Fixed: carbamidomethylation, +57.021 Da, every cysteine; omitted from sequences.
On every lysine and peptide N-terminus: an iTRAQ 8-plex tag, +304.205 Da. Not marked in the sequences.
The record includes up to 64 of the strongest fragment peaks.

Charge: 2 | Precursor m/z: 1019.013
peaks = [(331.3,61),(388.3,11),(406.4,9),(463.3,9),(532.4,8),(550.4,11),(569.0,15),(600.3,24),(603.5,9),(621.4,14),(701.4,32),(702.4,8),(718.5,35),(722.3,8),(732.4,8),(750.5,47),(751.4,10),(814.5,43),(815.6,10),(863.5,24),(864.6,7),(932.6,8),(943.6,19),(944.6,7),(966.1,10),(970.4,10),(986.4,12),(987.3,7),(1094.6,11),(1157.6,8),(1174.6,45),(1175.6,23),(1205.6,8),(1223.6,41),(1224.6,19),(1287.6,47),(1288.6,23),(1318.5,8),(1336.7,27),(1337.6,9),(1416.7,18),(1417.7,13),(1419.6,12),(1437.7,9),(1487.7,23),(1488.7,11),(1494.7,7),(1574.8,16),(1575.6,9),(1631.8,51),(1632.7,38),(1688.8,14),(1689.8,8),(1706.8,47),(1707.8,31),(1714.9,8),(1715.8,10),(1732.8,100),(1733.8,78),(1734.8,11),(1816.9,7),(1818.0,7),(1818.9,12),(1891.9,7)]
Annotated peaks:
- 331.3: y3
- 406.4: b1
- 463.3: b2
- 532.4: b3-18
- 550.4: b3
- 600.3: y6
- 603.5: b4-18
- 621.4: b4
- 701.4: y7
- 702.4: y7 isotope
- 722.3: a5
- 732.4: b5-18
- 750.5: b5
- 751.4: b5 isotope
- 814.5: y8
- 815.6: y8 isotope
- 863.5: b6
- 864.6: b6 isotope
- 943.6: y9
- 944.6: y9 isotope
- 1094.6: b8
- 1157.6: y11-17
- 1174.6: y11
- 1175.6: y11 isotope
- 1205.6: b9-18
- 1223.6: b9
- 1224.6: b9 isotope
- 1287.6: y12
- 1288.6: y12 isotope
- 1336.7: b10
- 1337.6: b10 isotope
- 1416.7: y13
- 1417.7: y13 isotope
- 1419.6: b11-18
- 1437.7: b11
- 1487.7: y14
- 1488.7: y14 isotope
- 1494.7: b12
- 1574.8: y15
- 1575.6: y15 isotope
- 1631.8: y16
- 1632.7: y16 isotope
- 1688.8: b14-18
- 1689.8: b14-18 isotope
- 1706.8: b14
- 1707.8: b14 isotope
Candidate: TGSAELCAEITGPDGVR [high, 99%]
Chemical formula: C77[13C]7H141N24[15N]O31S
Monoisotopic mass: 2036.0151 Da
Intensity explained: 72%
Bonds covered: 12 of 16
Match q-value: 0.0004
Source protein: RING-type E3 ubiquitin transferase (Trim3, G3V8D6)
Position in protein: 363-379
Residues the ladder does not order: C7-A8, P13-D14, G15-R17

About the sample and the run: Sample origin: Rattus rattus. Conditions of this sample: material: INS-1E insulinoma cells; strain: INS-1E. Enzyme used for proteolysis: trypsin. The instrument in this experiment was LTQ Orbitrap Velos; ions were fragmented by CID. Fragments were measured at unit resolution, so match them within 0.5 m/z.